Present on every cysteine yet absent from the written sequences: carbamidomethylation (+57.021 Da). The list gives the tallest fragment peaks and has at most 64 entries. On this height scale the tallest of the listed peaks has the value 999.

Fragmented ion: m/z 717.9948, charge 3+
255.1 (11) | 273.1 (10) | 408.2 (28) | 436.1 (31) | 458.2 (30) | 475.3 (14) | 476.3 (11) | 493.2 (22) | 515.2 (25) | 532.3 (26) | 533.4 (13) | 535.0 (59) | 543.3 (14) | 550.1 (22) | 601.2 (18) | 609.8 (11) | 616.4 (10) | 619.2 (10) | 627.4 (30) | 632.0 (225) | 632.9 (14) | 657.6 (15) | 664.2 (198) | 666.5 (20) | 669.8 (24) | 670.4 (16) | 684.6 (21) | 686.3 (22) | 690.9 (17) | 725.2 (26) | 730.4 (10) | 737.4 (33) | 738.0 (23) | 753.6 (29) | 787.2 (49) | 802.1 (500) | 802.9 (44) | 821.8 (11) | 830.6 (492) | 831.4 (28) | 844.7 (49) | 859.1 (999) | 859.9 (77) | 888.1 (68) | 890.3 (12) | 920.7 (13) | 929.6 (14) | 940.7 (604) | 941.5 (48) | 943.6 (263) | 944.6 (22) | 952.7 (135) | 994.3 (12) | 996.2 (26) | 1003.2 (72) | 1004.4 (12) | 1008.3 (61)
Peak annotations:
632.0,y11 2+
725.2,y12 2+
753.6,y13 2+
802.1,y14 2+
830.6,y15 2+
859.1,y16 2+
940.7,y17 2+
436.1,b4
493.2,b5
550.1,b6
664.2,y18-H2O 3+
532.3,b6-H2O
686.3,b8-H2O
408.2,a4
Putative IDs:
#1 GSQYGGPGWPVYGEEEAGRR | 90%
PTMs: none; Calculated monoisotopic mass: 2150.9770 Da; Bonds covered: 7 of 19; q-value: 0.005; Neutral mass: 2150.963 Da

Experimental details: Species in the dataset: Mus musculus and Rattus norvegicus. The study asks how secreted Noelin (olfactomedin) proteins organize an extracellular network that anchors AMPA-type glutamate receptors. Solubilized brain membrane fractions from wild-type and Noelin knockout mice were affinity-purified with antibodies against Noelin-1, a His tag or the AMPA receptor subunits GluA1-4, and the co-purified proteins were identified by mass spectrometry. Recorded for this sample: method: Orbitrap Elite, nanoLC-MS/MS, CID top-10, positive; genotype: wild type; treatment: affinity purification with anti-His-tag antibody. Digestion enzyme: trypsin. Precursors were fragmented using CID. Expect fragment mass errors of up to 0.5 m/z.